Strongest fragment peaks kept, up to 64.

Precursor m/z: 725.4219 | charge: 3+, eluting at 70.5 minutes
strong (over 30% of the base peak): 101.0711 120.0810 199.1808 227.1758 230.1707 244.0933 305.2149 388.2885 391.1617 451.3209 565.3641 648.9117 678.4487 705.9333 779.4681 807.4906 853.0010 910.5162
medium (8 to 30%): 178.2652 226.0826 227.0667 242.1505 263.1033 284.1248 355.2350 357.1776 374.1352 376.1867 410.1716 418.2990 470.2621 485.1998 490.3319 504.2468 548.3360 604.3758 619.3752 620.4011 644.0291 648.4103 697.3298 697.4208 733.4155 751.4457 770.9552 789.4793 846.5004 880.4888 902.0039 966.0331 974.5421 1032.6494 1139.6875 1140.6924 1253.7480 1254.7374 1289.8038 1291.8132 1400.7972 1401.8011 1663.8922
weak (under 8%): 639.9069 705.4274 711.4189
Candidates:
- LLQDFFNGK[+304.2071]ELNK[+304.2071] | 0.99
Modified residues: a TMTpro tag on K9 and a TMTpro tag on K13 | Elemental formula: C88[13C]14H162N20[15N]4O27 | Bond coverage: 11 of 12 | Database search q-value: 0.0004 | Order taken from the database: none
Annotated peaks: 101.0711 immonium Q | 120.0810 immonium F | 199.1808 a2 | 227.1758 b2 | 242.1505 int(LQ) | 244.0933 int(QD) | 263.1033 int(DF) | 305.2149 cleaved tag | 355.2350 b3 | 357.1776 int(LQD) | 391.1617 int(QDF) | 410.1716 int(DFF) | 451.3209 y1 | 470.2621 b4 | 490.3319 int(GK[+304.2071]) | 504.2468 int(LQDF) | 548.3360 y2-NH3 | 565.3641 y2 | 604.3758 int(NGK[+304.2071]) | 619.3752 int(GK[+304.2071]E) | 620.4011 y5 2+ | 639.9069 y6-H2O 2+ | 648.9117 y6 2+ | 678.4487 y3 | 697.4208 y7-NH3 2+ | 705.9333 y7 2+ | 733.4155 int(NGK[+304.2071]E) | 751.4457 int(FNGK[+304.2071]) | 770.9552 y8-NH3 2+ | 779.4681 y8 2+ | 789.4793 y4-H2O | 807.4906 y4 | 853.0010 y9 2+ | 902.0039 y10-NH3 2+ | 910.5162 y10 2+ | 966.0331 y11-NH3 2+ | 974.5421 y11 2+

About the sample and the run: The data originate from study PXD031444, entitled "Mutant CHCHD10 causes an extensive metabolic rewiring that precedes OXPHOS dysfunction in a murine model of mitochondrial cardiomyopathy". Species: Mus musculus. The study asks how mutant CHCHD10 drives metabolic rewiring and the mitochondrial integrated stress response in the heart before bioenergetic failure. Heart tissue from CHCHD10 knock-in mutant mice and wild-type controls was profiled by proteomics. Sample details: material: heart. Digestion was done with trypsin. How were the spectra acquired? On Orbitrap Fusion Lumos, using HCD.